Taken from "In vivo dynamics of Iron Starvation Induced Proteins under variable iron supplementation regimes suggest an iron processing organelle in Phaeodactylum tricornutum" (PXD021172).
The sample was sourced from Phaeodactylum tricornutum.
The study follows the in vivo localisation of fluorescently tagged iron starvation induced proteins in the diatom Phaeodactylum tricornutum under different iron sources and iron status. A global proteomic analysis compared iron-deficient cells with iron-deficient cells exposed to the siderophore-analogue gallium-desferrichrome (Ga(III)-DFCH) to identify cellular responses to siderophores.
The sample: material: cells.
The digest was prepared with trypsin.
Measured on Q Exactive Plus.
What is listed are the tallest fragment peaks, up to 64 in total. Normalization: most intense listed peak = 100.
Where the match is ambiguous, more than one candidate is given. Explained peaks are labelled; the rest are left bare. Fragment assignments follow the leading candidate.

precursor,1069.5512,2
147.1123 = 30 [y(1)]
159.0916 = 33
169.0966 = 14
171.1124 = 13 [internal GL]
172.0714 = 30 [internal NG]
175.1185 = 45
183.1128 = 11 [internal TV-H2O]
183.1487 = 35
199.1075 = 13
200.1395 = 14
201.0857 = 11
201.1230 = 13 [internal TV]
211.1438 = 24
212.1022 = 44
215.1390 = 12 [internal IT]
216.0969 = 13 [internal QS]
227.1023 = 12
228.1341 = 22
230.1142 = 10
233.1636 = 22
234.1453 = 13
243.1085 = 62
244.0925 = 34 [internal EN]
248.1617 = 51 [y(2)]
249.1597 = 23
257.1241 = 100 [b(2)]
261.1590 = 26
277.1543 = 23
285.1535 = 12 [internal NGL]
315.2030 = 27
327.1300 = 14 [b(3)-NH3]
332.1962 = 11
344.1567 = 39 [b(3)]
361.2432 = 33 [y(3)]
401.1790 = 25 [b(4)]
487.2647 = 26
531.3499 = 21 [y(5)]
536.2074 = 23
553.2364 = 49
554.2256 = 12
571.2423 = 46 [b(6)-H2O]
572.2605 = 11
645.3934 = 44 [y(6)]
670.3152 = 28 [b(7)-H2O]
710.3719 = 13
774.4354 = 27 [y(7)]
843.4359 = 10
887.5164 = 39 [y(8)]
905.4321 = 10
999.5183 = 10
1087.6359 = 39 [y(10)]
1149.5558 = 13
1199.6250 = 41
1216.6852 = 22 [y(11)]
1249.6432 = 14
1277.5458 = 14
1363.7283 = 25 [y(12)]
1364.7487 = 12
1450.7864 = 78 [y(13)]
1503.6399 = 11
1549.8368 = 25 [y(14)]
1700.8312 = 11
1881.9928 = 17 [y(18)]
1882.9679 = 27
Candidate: (+57.02)-AQSGSTVSFESLLENGLITK (70%)